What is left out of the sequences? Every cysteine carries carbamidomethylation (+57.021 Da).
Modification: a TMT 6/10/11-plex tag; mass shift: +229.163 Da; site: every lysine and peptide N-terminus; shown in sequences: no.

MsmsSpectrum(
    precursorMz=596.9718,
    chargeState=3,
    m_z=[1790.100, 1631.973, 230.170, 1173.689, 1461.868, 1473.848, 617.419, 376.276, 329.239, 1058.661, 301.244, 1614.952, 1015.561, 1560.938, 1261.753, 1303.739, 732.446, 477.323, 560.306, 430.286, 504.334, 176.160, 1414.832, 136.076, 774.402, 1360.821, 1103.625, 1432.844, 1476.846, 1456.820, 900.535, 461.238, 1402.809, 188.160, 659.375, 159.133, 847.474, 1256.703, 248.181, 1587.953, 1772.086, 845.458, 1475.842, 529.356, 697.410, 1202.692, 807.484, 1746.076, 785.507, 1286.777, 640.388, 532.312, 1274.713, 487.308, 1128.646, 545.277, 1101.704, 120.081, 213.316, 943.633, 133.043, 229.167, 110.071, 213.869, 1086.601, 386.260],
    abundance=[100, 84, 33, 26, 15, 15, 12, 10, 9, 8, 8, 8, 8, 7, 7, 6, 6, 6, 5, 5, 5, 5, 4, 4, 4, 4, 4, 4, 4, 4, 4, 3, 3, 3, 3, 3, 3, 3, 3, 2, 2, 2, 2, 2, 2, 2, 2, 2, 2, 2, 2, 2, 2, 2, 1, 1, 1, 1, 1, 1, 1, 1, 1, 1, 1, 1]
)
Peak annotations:
ion	m/z
y1 +K	376.28
y2 +T	477.32
y3 +Y	640.39
y4 +G	697.41
b2 +AC	461.24
b3 +V	560.31
b4 +V	659.38
b5 +D	774.40
a3	532.31
immonium C(cam)	133.04
immonium Y	136.08
tag ion	230.17
Interpretation: ACVVDCGTGYTK
How sure: high, 90%
Molecular formula: C70[13C]8H127N17[15N]2O24S2
Monoisotopic mass: 1787.8952 Da
Error: -0.9 ppm
Cleavages seen: 8 of 11
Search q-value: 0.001
From protein: Actin-related protein 3 (ACTR3, P61158)
Species: Homo sapiens
Observed mass: 1787.894 Da
Specificity: one end was not made by the enzyme

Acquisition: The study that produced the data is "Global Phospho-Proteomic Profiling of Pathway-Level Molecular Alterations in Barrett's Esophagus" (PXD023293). The sample material stems from Homo sapiens. Conditions of this sample: material: esophageal biopsy; multiplexed: Barrett's esophagus, paired adjacent normal and non-Barrett's control biopsies. Proteins were digested with trypsin. The experiment used Q Exactive HF-X as its mass spectrometer. Fragment m/z values are singly charged equivalents where a charge could be assigned, and as recorded otherwise.